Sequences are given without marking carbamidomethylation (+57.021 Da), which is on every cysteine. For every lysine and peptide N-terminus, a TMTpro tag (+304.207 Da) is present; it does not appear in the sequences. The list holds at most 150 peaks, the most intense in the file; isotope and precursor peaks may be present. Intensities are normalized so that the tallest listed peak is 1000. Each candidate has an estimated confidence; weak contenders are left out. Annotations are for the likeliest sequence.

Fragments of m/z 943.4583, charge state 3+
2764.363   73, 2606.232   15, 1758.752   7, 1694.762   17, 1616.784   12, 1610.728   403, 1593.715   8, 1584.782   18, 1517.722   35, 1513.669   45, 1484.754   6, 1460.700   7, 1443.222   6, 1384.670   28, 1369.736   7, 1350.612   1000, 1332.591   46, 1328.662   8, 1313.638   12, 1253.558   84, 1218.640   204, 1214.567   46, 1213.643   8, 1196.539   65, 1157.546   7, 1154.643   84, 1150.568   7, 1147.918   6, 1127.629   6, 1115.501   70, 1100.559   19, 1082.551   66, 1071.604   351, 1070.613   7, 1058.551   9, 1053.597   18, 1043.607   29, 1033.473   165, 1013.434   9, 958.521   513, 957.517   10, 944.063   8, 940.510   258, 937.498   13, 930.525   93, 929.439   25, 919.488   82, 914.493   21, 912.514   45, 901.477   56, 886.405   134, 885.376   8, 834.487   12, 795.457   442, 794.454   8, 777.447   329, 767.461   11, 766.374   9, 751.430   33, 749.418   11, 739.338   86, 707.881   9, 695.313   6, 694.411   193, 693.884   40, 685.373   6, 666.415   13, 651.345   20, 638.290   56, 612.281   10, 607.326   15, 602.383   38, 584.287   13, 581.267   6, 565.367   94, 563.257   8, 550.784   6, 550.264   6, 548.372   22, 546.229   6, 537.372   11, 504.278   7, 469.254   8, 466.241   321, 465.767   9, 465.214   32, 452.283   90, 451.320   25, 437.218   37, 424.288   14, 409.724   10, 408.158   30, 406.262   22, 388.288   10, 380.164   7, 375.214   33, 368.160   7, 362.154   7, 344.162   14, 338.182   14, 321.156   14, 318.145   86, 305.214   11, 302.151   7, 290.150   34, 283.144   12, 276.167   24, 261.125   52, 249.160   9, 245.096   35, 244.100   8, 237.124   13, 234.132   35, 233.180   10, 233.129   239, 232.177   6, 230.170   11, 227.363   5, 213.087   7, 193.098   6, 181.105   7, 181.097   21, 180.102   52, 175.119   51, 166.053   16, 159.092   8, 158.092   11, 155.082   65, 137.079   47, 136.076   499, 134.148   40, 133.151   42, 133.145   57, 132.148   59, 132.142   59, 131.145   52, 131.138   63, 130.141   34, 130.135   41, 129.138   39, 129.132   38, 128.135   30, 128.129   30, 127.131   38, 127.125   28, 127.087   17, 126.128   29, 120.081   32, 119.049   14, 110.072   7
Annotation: 175.119 is y1, 338.182 is y2, 466.241 is y4, 581.267 is y5, 638.290 is y6, 739.338 is y7, 886.405 is y8, 1033.473 is y9, 1196.539 is y10, 1253.558 is y11, 1350.612 is y12, 1513.669 is y13, 1610.728 is y14, 452.283 is b1, 565.367 is b2, 694.411 is b3, 795.457 is b4, 958.521 is b5, 1071.604 is b6, 1218.640 is b7, 158.092 is y1-17, 321.156 is y2-17, 563.257 is y5-18, 1332.591 is y12-18, 1593.715 is y14-17, 777.447 is b4-18, 940.510 is b5-18, 1053.597 is b6-18, 1154.643 is b7-64, 424.288 is a1, 537.372 is a2, 666.415 is a3, 767.461 is a4, 930.525 is a5, 1043.607 is a6, 127.087 is int. PG-28, 155.082 is int. PG, 233.129 is int. LM[+15.9949]-28, 245.096 is int. M[+15.9949]P, 261.125 is int. LM[+15.9949], 318.145 is int. YPG, 368.160 is int. GYF, 408.158 is int. M[+15.9949]PY, 465.214 is int. PGYF, 612.281 is int. PGYFF, 120.081 is imm. F, 136.076 is imm. Y, 305.214 is tag ion, 126.128 is reporter, 127.125 is reporter, 127.131 is reporter, 128.129 is reporter, 128.135 is reporter, 129.132 is reporter, 129.138 is reporter, 130.135 is reporter, 130.141 is reporter, 131.138 is reporter, 131.145 is reporter, 132.142 is reporter, 132.148 is reporter, 133.145 is reporter, 133.151 is reporter, 134.148 is reporter, 137.079 is imm. Y isotope, 234.132 is int. LM[+15.9949]-28 isotope
Best hit: FLETYLM[+15.9949]PYPGYFFTGDGAYR
Estimated confidence: almost certain, 99%
PTMs: oxidation on M7
Elemental formula: C130[13C]7H187N25[15N]2O36S
Mass error: +0.1 ppm
Intensity explained: 83%
Cleavages seen: 19 of 20
From protein: Acetyl-coenzyme A synthetase (LOC103052928, A0A9F5MVD7)
Organism: Python bivittatus
Order not fixed by the main ion series: G18-A19

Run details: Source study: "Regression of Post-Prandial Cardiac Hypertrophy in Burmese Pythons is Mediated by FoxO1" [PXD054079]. Taxonomy: Python bivittatus. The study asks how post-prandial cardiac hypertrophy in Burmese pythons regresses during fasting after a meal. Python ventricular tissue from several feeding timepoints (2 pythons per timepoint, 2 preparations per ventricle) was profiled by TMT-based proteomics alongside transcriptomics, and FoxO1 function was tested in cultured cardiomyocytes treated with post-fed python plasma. Recorded for this sample: material: heart ventricle tissue; mixed: pooled feeding timepoints (TMT multiplex). For digestion, trypsin was used. Spectrometer: Q Exactive HF-X. Note that fragments of known charge are reported as if singly charged.